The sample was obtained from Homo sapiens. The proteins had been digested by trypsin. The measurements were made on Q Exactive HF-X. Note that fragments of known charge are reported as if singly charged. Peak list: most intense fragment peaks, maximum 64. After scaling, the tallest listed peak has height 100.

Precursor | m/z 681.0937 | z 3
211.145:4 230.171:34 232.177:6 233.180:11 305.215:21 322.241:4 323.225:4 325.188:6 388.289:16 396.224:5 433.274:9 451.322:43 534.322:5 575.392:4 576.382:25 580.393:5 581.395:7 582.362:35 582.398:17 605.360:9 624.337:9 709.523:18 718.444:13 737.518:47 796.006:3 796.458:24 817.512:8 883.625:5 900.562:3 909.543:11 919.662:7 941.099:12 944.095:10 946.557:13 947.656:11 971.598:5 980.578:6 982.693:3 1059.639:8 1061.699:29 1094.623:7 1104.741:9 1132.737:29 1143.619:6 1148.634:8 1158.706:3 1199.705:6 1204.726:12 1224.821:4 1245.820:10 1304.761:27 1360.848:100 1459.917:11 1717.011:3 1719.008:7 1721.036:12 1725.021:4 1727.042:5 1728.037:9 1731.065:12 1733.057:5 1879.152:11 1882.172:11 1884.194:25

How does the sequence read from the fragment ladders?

Taking the precursor at m/z 681.0937 with its charge of 3+, we get a neutral mass of 2040.259 Da.

y series, reading in from the C-terminus, initial value water plus a proton (19.018):
y1 451.322: +432.304 = K(+304.21)
y2 582.362: +131.040 = M
y4 796.458: +214.096 = perhaps D + V (order unknown)
y5 909.543: +113.085 = L/I
y6 980.578: +71.035 = A
y7 1094.623: +114.045 = N
y9 1304.761: +210.138 = perhaps L/I + P (order unknown)
Subtracting the last y ion from MH+: 736.51 = K(+304.21) with the terminal +304.21

Series: b; read from: N-terminus; start: a proton (1.007):
b1 737.518: +736.511 = K(+304.21) with the terminal +304.21
b3 947.656: +210.138 = perhaps L/I + P (order unknown)
b4 1061.699: +114.043 = N
b5 1132.737: +71.038 = A
b6 1245.820: +113.083 = L/I
b7 1360.848: +115.028 = D
b8 1459.917: +99.069 = V
Last b ion to MH+ minus water: 563.34 = perhaps K(+304.21) + M (order unknown)

Putting the steps together: (tmtpro)-K(tmtpro)(210.138 Da)NALDVMK(tmtpro). This is not a full sequence. L stands for leucine or isoleucine, which have the same mass.

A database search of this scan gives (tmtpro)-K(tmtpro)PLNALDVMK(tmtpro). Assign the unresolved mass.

- PL: calculated 210.137, observed 210.138
Peptide mass: 2040.259 Da (calculated).

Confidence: firm
Peak identities: int(PL) at 211.145, cleaved tag at 305.215, int(PLN) at 325.188, int(PLNA) at 396.224, y1 at 451.322, y2 at 582.362, int(PLNALD) at 624.337, a1 at 709.523, b1 at 737.518, y4 at 796.458, y5 at 909.543, a3 at 919.662, b3 at 947.656, y6 at 980.578, b4 at 1061.699, y7 at 1094.623, a5 at 1104.741, b5 at 1132.737, b6 at 1245.820, y9 at 1304.761, b7 at 1360.848, b8 at 1459.917